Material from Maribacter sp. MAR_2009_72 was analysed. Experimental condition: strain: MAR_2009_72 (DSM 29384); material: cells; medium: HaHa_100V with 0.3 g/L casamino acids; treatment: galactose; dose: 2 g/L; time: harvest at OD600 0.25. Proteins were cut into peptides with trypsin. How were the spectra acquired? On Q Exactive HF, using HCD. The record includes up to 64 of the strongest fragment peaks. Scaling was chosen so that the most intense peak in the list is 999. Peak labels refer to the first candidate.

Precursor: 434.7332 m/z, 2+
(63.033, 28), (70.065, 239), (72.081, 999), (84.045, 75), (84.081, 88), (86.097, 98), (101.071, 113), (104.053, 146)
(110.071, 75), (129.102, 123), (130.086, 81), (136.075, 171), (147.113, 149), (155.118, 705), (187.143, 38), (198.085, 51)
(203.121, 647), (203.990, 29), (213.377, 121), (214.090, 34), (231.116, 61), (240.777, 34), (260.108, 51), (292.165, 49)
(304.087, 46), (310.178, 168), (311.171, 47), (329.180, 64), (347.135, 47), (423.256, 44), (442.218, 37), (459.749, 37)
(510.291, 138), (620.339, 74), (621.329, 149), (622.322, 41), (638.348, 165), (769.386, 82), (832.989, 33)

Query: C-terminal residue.
Lysine (K)

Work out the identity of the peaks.
V immonium	72.081
Q-NH3 immonium	84.045
K-NH3 immonium	84.081
L/I immonium	86.097
Q immonium	101.071
M immonium	104.053
y1-H2O	129.102
y1-NH3	130.086
Y immonium	136.075
y1	147.113
a2	203.121
b2	231.116
int. MQ	260.108
y2-H2O	292.165
y2	310.178
y5-NH3 2+	311.171
int. QSL	329.180
int. MQS	347.135
y3	423.256
y4	510.291
y5-H2O	620.339
y5-NH3	621.329
y5	638.348
y6	769.386

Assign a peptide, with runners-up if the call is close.
VMQSLYK
Match confidence: confident, 99%

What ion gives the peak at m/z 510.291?
The peak at m/z 510.291 is y4: the last 4 residues (SLYK), charge 1+.